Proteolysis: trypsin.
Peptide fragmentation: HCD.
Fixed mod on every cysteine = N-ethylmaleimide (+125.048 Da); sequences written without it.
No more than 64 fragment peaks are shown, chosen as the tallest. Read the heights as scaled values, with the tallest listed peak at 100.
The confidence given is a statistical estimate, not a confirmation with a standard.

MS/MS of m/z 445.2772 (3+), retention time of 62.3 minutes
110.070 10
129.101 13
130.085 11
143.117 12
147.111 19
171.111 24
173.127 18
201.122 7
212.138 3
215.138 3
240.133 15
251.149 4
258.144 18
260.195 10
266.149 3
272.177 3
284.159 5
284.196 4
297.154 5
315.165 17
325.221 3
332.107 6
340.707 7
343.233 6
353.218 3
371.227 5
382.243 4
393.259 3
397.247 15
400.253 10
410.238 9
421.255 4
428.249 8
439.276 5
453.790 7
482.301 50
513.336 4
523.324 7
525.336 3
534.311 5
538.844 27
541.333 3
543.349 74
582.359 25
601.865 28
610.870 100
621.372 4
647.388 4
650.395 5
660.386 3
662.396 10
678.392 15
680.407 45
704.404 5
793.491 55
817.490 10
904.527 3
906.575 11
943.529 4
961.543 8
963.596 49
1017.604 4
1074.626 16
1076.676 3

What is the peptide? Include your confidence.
{"IGSLGILHPSVLK": "very strong"}

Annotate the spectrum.
610.870 [y12++], 543.349 [y5+], 793.491 [y7+], 482.301 [y9++], 963.596 [y9+], 680.407 [y6+], 601.865 [y12-H2O++], 538.844 [y10++], 582.359 [y11++], 171.111 [b2+], 147.111 [y1+], 258.144 [b3+], 173.127 [int SL-CO], 315.165 [int GSLG], 1074.626 [b11+], 397.247 [y7++], 240.133 [b3-H2O+], 129.101 [y1-H2O+], 143.117 [a2+], 130.085 [y1-NH3+], 906.575 [y8+], 400.253 [a5+], 260.195 [y2+], 110.070 [imm. H], 662.396 [y6-H2O+], 410.238 [b5-H2O+], 428.249 [b5+], 340.707 [y6++], 453.790 [y8++], 523.324 [b6-H2O+], 201.122 [int SL], 343.233 [a4+], 284.159 [int PSV], 439.276 [p-H2O+++], 371.227 [b4+], 421.255 [int GILH], 284.196 [int LGI], 251.149 [int LH], 513.336 [a6+], 525.336 [y5-H2O+], 353.218 [b4-H2O+], 215.138 [y4-NH3++], 1076.676 [y10+], 272.177 [y5++], 266.149 [int PSV-H2O], 541.333 [b6+]

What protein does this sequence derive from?
phenylalanine--tRNA ligase (FGENESH: predicted gene_3.437, A0A0K3CC46, Rhodotorula toruloides), residues 1105 to 1117 (not unique: other genes encoding it, 3).

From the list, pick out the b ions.
b2, b3, b4, b5, b6 and b11.